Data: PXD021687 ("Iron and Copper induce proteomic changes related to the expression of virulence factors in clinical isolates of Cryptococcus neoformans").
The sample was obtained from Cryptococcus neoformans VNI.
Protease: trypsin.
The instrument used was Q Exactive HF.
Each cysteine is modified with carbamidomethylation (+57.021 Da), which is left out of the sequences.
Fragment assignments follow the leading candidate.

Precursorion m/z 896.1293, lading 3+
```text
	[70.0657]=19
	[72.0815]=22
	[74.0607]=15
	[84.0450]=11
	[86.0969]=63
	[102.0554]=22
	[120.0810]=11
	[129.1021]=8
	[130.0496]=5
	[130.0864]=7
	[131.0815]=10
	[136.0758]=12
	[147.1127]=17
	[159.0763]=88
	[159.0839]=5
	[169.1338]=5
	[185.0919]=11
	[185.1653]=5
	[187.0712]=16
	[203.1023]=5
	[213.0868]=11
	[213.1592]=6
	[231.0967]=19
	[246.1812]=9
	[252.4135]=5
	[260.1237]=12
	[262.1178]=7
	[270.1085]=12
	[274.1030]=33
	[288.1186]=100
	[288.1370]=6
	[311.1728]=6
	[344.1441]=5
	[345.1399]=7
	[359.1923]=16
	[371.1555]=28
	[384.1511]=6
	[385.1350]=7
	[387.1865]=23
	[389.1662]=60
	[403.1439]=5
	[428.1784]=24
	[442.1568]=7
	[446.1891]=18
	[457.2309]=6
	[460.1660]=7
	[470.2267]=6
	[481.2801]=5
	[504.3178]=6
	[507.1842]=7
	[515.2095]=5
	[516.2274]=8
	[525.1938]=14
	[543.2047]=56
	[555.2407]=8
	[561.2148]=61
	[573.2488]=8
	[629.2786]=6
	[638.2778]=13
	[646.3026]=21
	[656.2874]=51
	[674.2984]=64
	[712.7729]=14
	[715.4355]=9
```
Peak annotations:
- 147.1127: y1
- 74.0607: y1^2+
- 246.1812: y2
- 715.4355: y7
- 159.0763: b2
- 288.1186: b3
- 389.1662: b4
- 446.1891: b5
- 561.2148: b6
- 674.2984: b7
- 129.1021: y1-H2O
- 130.0864: y1-NH3
- 270.1085: b3-H2O
- 371.1555: b4-H2O
- 428.1784: b5-H2O
- 543.2047: b6-H2O
- 656.2874: b7-H2O
- 131.0815: a2
- 260.1237: a3
- 646.3026: a7
- 185.1653: internal LV-CO
- 187.0712: internal GE
- 203.1023: internal ET-CO
- 213.0868: internal ET-H2O
- 213.1592: internal LV
- 231.0967: internal ET
- 274.1030: internal TGD
- 311.1728: internal PVN
- 345.1399: internal GETG
- 387.1865: internal TGDL
- 403.1439: internal ETGD
- 481.2801: internal PVNGL
- 70.0657: imm(P)
- 72.0815: imm(V)
- 84.0450: imm(E-H2O)
- 86.0969: imm(L/I)
- 102.0554: imm(E)
- 120.0810: imm(F)
- 136.0758: imm(Y)
Possible peptides: {"TGETGDLPVNGLFYAIGHEPATSLVK": "very likely"}
Chemical formula: C121H188N30O39 | Theoretical neutral mass: 2685.3650 Da | Precursor mass error: +0.4 ppm | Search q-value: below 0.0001 | Source protein: Thioredoxin reductase (CNAG_05847, J9VRX9) | Residues: 261-286 | Species: Cryptococcus neoformans | Precursor neutral mass: 2685.366 Da | Residues whose order the peaks leave open: T1-G2, P8-E19, P20-L24